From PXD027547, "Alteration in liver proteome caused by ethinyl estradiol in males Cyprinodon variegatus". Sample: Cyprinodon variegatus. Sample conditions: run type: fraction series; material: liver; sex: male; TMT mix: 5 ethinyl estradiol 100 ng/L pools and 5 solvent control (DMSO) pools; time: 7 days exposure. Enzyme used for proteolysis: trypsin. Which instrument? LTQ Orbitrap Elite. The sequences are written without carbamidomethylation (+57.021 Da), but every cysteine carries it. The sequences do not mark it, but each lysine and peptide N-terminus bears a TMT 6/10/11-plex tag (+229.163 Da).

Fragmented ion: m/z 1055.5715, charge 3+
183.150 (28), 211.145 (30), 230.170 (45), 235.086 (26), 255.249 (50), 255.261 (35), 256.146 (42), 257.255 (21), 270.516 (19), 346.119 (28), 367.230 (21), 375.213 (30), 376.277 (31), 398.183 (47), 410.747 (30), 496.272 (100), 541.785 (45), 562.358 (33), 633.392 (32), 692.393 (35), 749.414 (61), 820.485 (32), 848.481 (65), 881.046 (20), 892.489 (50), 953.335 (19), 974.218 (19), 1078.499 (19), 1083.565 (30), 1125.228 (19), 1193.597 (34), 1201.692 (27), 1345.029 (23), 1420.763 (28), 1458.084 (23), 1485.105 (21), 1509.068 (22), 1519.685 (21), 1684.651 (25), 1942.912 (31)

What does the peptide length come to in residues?
It has 23 residues.

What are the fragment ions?
y1 376.277, y2 562.358, y3 633.392, y5 892.489, y8 1201.692, b1 367.230, b2 496.272, b4 692.393, b5 749.414, b5^2 375.213, b6 848.481, b9 1193.597, a6 820.485, internal CGQ 346.119, internal PWN 398.183, intact tag 230.170

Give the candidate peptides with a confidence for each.
HEPVGVCGQIIPWNFPLVMQAWK (almost certain)

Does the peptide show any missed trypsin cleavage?
It has none.

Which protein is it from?
aldehyde dehydrogenase (NAD(+)) (A0A3Q2D3U8), residues 173 to 195.

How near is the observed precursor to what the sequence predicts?
The calculated value is m/z 1055.5696, and the resulting error is +1.8 ppm.

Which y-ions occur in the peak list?
y1, y2, y3, y5 and y8.